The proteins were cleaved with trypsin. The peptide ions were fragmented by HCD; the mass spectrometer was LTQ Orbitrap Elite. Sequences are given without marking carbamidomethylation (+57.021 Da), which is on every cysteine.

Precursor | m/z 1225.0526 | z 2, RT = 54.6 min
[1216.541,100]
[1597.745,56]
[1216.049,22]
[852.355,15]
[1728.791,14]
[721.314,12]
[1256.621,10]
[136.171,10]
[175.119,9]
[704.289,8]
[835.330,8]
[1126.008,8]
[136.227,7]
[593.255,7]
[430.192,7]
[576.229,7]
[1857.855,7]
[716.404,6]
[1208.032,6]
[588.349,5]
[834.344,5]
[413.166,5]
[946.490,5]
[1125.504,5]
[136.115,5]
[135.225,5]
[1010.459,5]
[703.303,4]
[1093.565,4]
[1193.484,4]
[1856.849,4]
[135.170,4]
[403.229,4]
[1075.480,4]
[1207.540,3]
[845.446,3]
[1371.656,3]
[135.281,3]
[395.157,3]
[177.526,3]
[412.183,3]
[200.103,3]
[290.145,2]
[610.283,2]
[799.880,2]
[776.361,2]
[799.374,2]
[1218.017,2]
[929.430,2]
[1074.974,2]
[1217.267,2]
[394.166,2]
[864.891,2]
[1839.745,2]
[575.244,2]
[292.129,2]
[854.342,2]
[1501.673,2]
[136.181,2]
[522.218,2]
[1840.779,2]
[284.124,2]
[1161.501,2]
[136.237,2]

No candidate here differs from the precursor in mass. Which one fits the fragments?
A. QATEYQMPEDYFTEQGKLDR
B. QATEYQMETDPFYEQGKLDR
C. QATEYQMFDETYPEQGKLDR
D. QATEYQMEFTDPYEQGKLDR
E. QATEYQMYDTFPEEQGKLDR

The answer is QATEYQMPEDYFTEQGKLDR, option A.

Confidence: 99%
Interpreted peaks: 1216.541 = precursor-NH3++, 1597.745 = y13, 1216.049 = precursor-H2O++, 852.355 = b7, 1728.791 = y14, 721.314 = b6, 1256.621 = y10, 175.119 = y1, 704.289 = b6-NH3, 835.330 = b7-NH3, 1126.008 = y18++ isotope, 593.255 = b5, 430.192 = b4, 576.229 = b5-NH3, 1857.855 = y15 isotope, 716.404 = y6, 588.349 = y5, 834.344 = b7-H2O, 413.166 = b4-NH3, 946.490 = y8, 1125.504 = y18++, 1010.459 = y16++, 703.303 = b6-H2O, 1093.565 = y9, 1193.484 = b10, 1856.849 = y15, 403.229 = y3, 1075.480 = y17++ isotope, 845.446 = y7, 1371.656 = y11, 412.183 = b4-H2O, 200.103 = b2, 290.145 = y2, 799.880 = y13++ isotope, 799.374 = y13++, 1074.974 = y17++, 864.891 = y14++, 575.244 = b5-H2O, 292.129 = internal-YQ, 522.218 = internal-TEYQ, 284.124 = b3-NH3